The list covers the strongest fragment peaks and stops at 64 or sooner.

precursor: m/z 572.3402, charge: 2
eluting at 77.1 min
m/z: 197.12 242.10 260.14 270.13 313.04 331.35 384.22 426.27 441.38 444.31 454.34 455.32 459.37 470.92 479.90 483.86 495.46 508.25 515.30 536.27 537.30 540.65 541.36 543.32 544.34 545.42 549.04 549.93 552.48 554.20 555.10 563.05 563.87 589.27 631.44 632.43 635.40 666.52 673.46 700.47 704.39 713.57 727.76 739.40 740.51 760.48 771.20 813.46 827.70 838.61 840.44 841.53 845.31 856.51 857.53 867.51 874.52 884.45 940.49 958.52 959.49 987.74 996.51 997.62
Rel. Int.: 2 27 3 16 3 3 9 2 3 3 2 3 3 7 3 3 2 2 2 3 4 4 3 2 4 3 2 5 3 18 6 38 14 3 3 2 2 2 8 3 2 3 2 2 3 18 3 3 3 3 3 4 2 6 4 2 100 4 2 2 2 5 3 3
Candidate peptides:
1. [Carbamidomethyl]-VLNSTGALALK 0.80
2. none of these 0.20
Neutral mass: 1142.666 Da
What each peak is:
ion	m/z
a2 or y2-H2O	242.10
y2	260.14
b2	270.13
y3	331.35
b3	384.22
y4-H2O	426.27
y4	444.31
a5	544.34
b5-H2O	554.20
b5-H2O M+1	555.10
p-H2O++	563.05
y7	673.46
b7	700.47
y8	760.48
b8	813.46
y9	874.52
b9	884.45
y10	987.74
b10	997.62

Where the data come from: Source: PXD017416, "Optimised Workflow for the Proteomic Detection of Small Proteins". The material is from Bacillus subtilis subsp. subtilis str. 168. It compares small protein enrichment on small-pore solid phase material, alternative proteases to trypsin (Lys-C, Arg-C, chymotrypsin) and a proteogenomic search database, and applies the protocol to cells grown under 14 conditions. Experimental condition: strain: 168 trp+; material: cells; extract: trypsin digest; method: LTQ Orbitrap Elite, CID. The digest was prepared with trypsin. Acquired with CID fragmentation. Fragment m/z values are accurate only to about 0.5.